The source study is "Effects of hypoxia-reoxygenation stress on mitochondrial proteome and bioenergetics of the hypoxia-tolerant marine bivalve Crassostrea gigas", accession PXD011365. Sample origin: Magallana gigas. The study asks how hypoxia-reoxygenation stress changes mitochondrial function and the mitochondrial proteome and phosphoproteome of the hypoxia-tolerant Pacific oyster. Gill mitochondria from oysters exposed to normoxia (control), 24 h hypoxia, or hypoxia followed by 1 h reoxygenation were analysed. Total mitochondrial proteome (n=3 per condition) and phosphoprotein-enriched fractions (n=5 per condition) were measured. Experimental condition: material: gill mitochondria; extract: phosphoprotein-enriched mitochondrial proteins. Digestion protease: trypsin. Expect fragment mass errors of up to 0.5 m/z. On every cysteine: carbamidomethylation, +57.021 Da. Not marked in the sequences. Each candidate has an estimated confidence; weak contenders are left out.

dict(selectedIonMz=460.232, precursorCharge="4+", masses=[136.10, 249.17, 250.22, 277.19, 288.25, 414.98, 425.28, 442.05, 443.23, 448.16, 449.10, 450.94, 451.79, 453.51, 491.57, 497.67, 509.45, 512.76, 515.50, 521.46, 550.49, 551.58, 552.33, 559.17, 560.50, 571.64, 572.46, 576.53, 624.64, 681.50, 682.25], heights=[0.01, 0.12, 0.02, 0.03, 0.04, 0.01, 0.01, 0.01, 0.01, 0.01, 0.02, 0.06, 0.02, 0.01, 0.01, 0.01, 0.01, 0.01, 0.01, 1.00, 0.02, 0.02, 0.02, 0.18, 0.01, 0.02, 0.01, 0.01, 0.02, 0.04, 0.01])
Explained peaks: {"y7^3": 288.25, "y11^2": 681.50, "y13^3": 521.46, "y14^3": 559.17, "b2": 277.19, "a2": 249.17}
Leading candidate: YIAEIEKEKEEEAEK
Confidence: firm, 99%
Modifications: none
Molecular formula: C80H128N18O31
Calculated mass: 1836.8993 Da
Matched intensity: 77%
Bond coverage: 4 of 14
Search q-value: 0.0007
Neutral mass: 1836.899 Da
Residues whose order the peaks leave open: A3-E4, I5-E8, K9-K15